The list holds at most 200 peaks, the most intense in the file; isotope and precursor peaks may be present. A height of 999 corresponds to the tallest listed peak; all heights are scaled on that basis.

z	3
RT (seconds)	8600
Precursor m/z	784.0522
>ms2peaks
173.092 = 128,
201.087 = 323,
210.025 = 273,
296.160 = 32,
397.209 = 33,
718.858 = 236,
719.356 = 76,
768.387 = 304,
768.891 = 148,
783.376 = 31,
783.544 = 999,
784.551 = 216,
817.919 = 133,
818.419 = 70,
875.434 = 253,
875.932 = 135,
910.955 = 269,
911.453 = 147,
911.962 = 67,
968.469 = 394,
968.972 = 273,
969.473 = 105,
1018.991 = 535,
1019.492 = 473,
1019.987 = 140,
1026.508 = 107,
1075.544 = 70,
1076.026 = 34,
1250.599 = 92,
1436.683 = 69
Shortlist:
* EALTDADVVSVSHGAWHGELTR, probability 0.90
Mods: none; Formula: C101H156N30O35; Error: -0.1 ppm; Share of listed intensity explained: 75%; Measured neutral mass: 2349.135 Da; Residues the ladder does not order: E1-A2, S10-V11, S12-H13, G14-R22
Assignments:
173.09	a2
201.09	b2
296.16	b3-18
397.21	b4-18
718.86	y13^2
719.36	y13^2+i
768.39	y14^2
768.89	y14^2+i
817.92	y15^2
818.42	y15^2+i
875.43	y16^2
875.93	y16^2+i
910.96	y17^2
911.45	y17^2+i
911.96	y17^2+2i
968.47	y18^2
968.97	y18^2+i
969.47	y18^2+2i
1018.99	y19^2
1019.49	y19^2+i
1019.99	y19^2+2i
1026.51	y9
1075.54	y20^2
1250.60	y11
1436.68	y13

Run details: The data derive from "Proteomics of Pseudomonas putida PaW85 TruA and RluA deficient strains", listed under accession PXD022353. This one is from Pseudomonas putida KT2440. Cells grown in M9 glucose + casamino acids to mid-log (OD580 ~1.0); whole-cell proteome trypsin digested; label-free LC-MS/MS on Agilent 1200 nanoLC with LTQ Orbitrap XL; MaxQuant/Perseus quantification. Experimental condition: strain: PaW85 (KT2440 isogenic); material: whole cells; genotype: truA deletion; medium: M9 glucose + casamino acids; time: mid-log phase. Digestion enzyme: trypsin. Run on LTQ Orbitrap XL.